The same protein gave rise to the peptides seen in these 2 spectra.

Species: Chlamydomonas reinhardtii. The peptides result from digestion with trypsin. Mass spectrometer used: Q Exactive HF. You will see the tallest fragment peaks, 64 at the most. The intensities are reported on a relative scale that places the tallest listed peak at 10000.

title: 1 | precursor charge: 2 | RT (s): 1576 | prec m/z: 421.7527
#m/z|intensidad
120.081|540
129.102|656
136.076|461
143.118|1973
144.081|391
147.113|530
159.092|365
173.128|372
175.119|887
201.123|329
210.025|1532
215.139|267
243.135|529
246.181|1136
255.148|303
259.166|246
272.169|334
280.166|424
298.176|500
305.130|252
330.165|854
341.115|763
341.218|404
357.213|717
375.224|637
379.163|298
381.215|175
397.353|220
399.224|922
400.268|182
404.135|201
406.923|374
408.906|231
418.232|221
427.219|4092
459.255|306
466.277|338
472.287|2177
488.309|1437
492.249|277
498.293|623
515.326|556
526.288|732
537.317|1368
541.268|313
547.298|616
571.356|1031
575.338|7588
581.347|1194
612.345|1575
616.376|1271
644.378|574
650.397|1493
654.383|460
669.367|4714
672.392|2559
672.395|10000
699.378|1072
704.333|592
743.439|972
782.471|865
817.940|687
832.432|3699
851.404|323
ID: GLPSLEVK
Posterior probability: 99%
Competing matches: none found
Ion assignments: 129.102 is y1-H2O+ | 143.118 is a2+ | 147.113 is y1+ | 246.181 is y2+ | 280.166 is LPS-H2O internal | 298.176 is LPS internal | 330.165 is SLE internal | 357.213 is y3-H2O+ | 375.224 is y3+ | 427.219 is PSLE internal | 488.309 is y4+ | 526.288 is PSLEV internal | 575.338 is y5+ | 654.383 is y6-H2O+ | 672.392 is y6+

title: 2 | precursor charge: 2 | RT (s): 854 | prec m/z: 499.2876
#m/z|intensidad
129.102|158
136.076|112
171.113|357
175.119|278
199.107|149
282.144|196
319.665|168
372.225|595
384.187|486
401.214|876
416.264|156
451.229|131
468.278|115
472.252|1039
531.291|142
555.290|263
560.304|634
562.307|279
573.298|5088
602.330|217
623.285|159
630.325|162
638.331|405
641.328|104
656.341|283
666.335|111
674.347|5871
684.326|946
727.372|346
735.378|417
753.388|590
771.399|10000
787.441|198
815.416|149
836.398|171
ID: LLPTTAPER
Posterior probability: 99%
Competing matches: none found
Ion assignments: 171.113 is PT-CO internal | 175.119 is y1+ | 199.107 is PT internal | 384.187 is y3-NH3+ | 401.214 is y3+ | 472.252 is y4+ | 555.290 is y5-H2O+ | 573.298 is y5+ | 656.341 is y6-H2O+ | 674.347 is y6+ | 753.388 is y7-H2O+ | 771.399 is y7+

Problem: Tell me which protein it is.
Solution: PB1 domain-containing protein (CHLRE_10g430501v5, A0A2K3D9U2).

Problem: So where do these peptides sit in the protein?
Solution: LLPTTAPER (57-65), GLPSLEVK (679-686).

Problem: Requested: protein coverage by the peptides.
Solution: 17 of 690 residues; coverage 2%.